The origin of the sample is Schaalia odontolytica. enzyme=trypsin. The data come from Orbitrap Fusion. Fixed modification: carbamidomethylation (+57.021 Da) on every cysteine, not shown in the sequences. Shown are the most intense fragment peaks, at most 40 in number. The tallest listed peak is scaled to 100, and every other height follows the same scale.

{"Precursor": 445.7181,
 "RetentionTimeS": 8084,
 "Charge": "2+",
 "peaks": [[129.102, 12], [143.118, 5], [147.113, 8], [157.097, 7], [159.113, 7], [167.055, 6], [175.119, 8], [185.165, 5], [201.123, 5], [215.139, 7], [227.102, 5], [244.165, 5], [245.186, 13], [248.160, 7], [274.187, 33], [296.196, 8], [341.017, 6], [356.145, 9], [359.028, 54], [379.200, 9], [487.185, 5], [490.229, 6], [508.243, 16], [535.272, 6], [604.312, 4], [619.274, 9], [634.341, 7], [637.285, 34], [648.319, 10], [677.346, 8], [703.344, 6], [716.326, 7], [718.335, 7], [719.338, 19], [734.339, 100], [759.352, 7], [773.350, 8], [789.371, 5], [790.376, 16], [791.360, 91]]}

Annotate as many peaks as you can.
y1 +K (147.113) | y2 +T (248.160) | y3 +M (379.200) | y4 +E (508.243) | y5 +E (637.285) | y6 +P (734.339) | y7 +G (791.360) | b2 +VG (157.097) | y4-H2O (490.229) | y5-H2O (619.274) | y6-H2O (716.326) | y7-H2O (773.350) | a2 (129.102) | PE internal (227.102) | PEE internal (356.145) | PEEM internal (487.185)

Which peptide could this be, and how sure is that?
#1 VGPEEMTK 0.99

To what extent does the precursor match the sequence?
Calculation gives m/z 445.7180, hence an error of +0.1 ppm.

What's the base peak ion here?
The peak at m/z 734.339 is the ion y6, which here means the last 6 residues (PEEMTK), charge 1+.